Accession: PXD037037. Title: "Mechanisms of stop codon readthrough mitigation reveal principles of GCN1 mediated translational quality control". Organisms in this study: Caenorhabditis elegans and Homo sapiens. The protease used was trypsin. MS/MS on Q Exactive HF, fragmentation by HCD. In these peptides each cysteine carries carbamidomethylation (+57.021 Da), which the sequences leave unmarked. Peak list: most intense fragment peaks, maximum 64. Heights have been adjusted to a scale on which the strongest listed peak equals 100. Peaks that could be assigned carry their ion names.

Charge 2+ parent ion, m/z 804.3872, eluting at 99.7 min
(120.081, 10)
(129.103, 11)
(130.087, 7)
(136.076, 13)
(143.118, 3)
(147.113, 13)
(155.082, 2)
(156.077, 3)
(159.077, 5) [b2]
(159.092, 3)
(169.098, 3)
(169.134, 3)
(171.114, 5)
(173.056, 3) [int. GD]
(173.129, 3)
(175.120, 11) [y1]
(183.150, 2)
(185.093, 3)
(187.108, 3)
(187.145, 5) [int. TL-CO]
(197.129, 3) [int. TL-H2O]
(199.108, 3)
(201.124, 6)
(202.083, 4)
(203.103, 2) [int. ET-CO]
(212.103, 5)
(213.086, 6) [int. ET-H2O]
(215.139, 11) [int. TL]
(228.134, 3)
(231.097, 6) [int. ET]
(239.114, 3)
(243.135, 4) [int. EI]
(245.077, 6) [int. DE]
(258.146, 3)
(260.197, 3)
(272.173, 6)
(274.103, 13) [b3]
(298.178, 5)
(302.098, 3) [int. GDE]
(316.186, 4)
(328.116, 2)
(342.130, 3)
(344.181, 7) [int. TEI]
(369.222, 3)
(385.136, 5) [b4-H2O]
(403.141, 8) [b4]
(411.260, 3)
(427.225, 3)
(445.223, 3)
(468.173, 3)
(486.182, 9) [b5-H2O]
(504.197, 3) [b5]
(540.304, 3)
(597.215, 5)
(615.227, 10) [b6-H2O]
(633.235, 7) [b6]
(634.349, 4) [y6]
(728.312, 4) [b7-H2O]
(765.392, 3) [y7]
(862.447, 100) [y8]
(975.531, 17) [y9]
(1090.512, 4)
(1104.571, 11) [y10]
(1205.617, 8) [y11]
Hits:
1. TGDETEIPMSTLASR (0.99)
Modifications: none
Calculated mass: 1606.7509 Da
Source protein: Rhomboid-related protein 1 (rom-1, Q19821)
Position in protein: 21-35
Precursor neutral mass: 1606.760 Da
Order not fixed by the main ion series: T1-G2, S10-S14